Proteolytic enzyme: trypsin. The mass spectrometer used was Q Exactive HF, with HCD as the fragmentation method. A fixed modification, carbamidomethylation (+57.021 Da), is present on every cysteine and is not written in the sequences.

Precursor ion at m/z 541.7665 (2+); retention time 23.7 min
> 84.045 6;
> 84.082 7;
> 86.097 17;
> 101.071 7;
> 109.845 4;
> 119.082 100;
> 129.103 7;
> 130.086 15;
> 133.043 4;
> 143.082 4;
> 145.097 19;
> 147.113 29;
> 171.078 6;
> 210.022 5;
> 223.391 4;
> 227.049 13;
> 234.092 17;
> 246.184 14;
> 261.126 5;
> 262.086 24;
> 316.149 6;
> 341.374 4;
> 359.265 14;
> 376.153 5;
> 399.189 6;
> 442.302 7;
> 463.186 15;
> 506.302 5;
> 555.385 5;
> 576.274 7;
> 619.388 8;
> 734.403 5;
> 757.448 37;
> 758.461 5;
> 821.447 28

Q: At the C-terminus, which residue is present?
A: Lysine, symbol K.

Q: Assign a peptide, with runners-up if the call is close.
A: TCSDLM[Oxidation]LVK, very strong

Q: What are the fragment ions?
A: [(757.448, "y7-CH4SO"), (147.113, "y1"), (821.447, "y7"), (262.086, "b2"), (234.092, "a2"), (86.097, "immonium L/I"), (130.086, "y1-NH3"), (463.186, "int(SDLM[Oxidation])"), (246.184, "y2"), (359.265, "y3"), (619.388, "y5"), (84.082, "immonium K-NH3"), (442.302, "y4-CH4SO"), (129.103, "y1-H2O"), (316.149, "int(SDL)"), (555.385, "y5-CH4SO"), (506.302, "y4"), (376.153, "int(DLM[Oxidation])"), (133.043, "immonium C(cam)")]

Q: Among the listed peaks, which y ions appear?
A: y1, y2, y3, y4, y5 and y7.

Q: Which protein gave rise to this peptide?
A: UTP--glucose-1-phosphate uridylyltransferase (SMACR_04810, A0A8S8ZWD4), residues 387 to 395.